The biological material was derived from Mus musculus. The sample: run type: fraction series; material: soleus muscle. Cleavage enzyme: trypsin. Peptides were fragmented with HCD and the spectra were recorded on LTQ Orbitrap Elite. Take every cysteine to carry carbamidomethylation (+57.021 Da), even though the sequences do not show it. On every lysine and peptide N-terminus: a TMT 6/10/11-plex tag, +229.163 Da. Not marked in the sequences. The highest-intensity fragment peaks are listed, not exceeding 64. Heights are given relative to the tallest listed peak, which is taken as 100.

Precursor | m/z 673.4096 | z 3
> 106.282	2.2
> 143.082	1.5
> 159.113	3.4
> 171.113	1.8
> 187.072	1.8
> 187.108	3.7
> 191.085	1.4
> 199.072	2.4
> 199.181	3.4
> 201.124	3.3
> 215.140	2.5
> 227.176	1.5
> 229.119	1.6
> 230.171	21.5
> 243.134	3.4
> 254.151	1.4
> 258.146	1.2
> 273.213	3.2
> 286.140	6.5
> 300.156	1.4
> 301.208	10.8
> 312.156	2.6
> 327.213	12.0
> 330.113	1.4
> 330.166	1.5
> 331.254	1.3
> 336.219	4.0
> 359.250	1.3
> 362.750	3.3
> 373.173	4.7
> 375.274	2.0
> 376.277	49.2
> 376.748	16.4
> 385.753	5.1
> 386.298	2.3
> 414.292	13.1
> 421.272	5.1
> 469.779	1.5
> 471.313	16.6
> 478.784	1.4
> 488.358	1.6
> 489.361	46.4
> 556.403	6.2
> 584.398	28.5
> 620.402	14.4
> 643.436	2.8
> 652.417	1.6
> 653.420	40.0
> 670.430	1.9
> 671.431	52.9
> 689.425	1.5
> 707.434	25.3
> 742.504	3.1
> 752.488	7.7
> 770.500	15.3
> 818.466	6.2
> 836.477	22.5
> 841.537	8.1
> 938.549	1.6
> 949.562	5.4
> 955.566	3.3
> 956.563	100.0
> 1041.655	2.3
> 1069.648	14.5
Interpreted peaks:
159.113  internal-SV-CO
171.113  internal-IG
187.072  internal-AD
187.108  internal-SV
199.181  internal-LI-CO
201.124  internal-LS
215.140  internal-IE-CO
227.176  internal-LI
229.119  internal-DL
230.171  cleaved tag
243.134  internal-IE
258.146  internal-GLS
273.213  a1
286.140  internal-VAD
300.156  internal-ADL
301.208  b1
312.156  internal-IES-H2O
330.166  internal-IES
359.250  y1-NH3
373.173  internal-SVAD
376.277  y1
386.298  a2
414.292  b2
471.313  b3
489.361  y2
556.403  a4
584.398  b4
620.402  y3
643.436  a5
653.420  b5-H2O
671.431  b5
689.425  y4-H2O
707.434  y4
742.504  a6
752.488  b6-H2O
770.500  b6
818.466  y5-H2O
836.477  y5
841.537  b7
938.549  b8-H2O
949.562  y6
956.563  b8
1041.655  a9
1069.648  b9
Best hit: AIGLSVADLIESMLK
Probability correct: 0.90
Share of listed intensity explained: 89%
Backbone bonds with an ion: 14 of 14
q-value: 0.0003
Source protein: L-lactate dehydrogenase B chain (Ldhb, P16125)
Location: 252-266
Organism: Mus musculus
Residues the ladder does not order: none